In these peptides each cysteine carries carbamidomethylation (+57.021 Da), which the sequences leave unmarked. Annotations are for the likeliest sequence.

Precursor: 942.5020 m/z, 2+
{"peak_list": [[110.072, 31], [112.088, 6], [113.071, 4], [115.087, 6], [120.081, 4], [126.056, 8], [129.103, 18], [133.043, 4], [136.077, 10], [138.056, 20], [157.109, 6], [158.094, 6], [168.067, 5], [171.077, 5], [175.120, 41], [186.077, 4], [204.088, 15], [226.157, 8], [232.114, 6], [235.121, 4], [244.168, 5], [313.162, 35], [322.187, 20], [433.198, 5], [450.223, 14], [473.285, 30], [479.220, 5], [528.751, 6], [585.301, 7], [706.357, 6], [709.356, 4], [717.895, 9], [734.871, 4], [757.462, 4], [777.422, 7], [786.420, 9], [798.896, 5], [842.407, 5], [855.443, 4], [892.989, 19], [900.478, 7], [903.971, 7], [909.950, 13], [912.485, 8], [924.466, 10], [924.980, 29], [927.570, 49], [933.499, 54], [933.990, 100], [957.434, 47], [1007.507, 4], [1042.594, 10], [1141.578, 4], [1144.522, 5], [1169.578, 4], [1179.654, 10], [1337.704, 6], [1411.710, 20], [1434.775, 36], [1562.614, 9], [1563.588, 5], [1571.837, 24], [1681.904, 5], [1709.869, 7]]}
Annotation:
y1 +R 175.12
y5 473.29
y9 927.57
y10 +D 1042.59
y11 +H 1179.65
y14 +PSA 1434.78
y14^2 717.90
y15 +H 1571.84
y15^2 786.42
y17^2 +GR 892.99
b3 +[Acetyl]-GGR 313.16
b4 +H 450.22
b8 842.41
b9 +D 957.43
b9^2 479.22
b10^2 +V 528.75
b11 +I 1169.58
b11^2 585.30
b13 +LE 1411.71
b13^2 706.36
b14^2 +G 734.87
b16^2 +AG 798.90
b17 +L 1709.87
b17^2 855.44
y1-H2O 157.11
y1-NH3 158.09
y15-H2O^2 777.42
b4-NH3 433.20
parent-H2O^2 933.50
parent-NH3^2 933.99
internal-HP 235.12
H immonium 110.07
R-NH3 immonium 112.09
Putative peptide: [Acetyl]-GGRHPSAHDVILEGAGLR (confidence 70%)
Observed mass: 1882.989 Da

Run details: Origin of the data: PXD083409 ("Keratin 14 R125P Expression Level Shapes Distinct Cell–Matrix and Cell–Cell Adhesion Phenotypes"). The sample material stems from Homo sapiens. Recorded for this sample: material: integrin adhesion complexes from keratinocytes; time: 72 h culture; extract: DTBP-crosslinked integrin adhesion complex isolation, in-gel trypsin digestion. Proteolysis: trypsin. Run on Q Exactive HF.